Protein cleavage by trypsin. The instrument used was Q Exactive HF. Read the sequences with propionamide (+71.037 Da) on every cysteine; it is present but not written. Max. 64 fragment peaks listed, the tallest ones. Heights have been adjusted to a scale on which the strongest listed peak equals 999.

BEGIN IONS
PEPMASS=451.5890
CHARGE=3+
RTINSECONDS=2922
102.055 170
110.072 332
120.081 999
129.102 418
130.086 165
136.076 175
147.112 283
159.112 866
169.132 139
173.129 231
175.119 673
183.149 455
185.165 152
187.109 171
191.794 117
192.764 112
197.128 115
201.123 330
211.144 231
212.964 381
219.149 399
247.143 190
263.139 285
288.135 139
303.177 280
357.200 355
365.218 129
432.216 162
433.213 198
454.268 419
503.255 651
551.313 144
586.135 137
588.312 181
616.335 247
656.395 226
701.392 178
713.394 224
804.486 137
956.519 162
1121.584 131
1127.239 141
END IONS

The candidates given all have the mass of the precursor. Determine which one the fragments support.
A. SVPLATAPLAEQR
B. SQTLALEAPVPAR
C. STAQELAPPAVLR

A (SVPLATAPLAEQR).

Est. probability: 99%
Identified fragments: immonium E = 102.055; a2 = 159.112; y1 = 175.119; b2 = 187.109; y2 = 303.177; y6^2 = 357.200; y3 = 432.216; internal-PLATA = 454.268; y4 = 503.255; b6-H2O = 551.313; y5 = 616.335; y6 = 713.394; y9 = 956.519